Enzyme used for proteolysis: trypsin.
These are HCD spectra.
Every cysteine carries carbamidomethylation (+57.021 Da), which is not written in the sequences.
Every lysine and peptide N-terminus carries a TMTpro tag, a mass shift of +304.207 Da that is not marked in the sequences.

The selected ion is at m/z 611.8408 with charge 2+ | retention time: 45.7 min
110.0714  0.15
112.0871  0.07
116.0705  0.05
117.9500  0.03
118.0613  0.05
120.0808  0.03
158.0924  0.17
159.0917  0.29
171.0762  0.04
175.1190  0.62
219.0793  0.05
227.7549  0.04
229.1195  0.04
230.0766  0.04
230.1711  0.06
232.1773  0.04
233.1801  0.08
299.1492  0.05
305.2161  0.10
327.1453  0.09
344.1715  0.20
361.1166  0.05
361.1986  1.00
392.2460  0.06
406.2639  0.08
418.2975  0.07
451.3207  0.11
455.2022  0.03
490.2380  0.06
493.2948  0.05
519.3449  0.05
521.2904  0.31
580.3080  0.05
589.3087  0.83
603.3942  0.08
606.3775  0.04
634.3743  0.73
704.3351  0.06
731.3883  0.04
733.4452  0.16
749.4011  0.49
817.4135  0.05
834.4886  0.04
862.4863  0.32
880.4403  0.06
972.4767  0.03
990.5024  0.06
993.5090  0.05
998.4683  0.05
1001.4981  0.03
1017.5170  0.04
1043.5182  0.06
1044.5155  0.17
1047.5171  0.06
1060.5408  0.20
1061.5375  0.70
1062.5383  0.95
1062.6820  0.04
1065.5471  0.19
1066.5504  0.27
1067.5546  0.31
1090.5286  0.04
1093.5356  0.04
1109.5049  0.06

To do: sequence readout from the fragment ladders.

Neutral mass 1221.667 Da (precursor m/z 611.8408, 2+).

y ladder, starting at 19.018 for water plus a proton, read from the C-terminus:
y1 175.1190: +156.1012 = R
y2 361.1986: +186.0796 = W
y3 490.2380: +129.0394 = E
y4 589.3087: +99.0707 = V
y5 704.3351: +115.0264 = D
y6 817.4135: +113.0784 = L/I
From the final y ion to the whole peptide (MH+): 405.26 = T with the terminal +304.21

Reading from the N-terminal end, the b series starts at a proton (1.007):
b1 406.2639: +405.2566 = T with the terminal +304.21
b2 519.3449: +113.0810 = L/I
b3 634.3743: +115.0294 = D
b4 733.4452: +99.0709 = V
b5 862.4863: +129.0411 = E
Delta (MH+ - H2O - last b): 342.18 = perhaps R + W (order unknown)

Spectrum assigned to TLDVEWR (calc. 1221.668 Da). These steps cannot tell L from I.

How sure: 99%
Assigned peaks: {"361.1986": "y2", "589.3087": "y4", "634.3743": "b3", "175.1190": "y1", "862.4863": "b5", "159.0917": "imm W", "344.1715": "y2-NH3", "158.0924": "y1-NH3", "733.4452": "b4", "305.2161": "cleaved tag", "406.2639": "b1", "112.0871": "imm R-NH3", "704.3351": "y5", "490.2380": "y3", "519.3449": "b2", "817.4135": "y6", "834.4886": "a5", "229.1195": "internal LD", "606.3775": "a3"}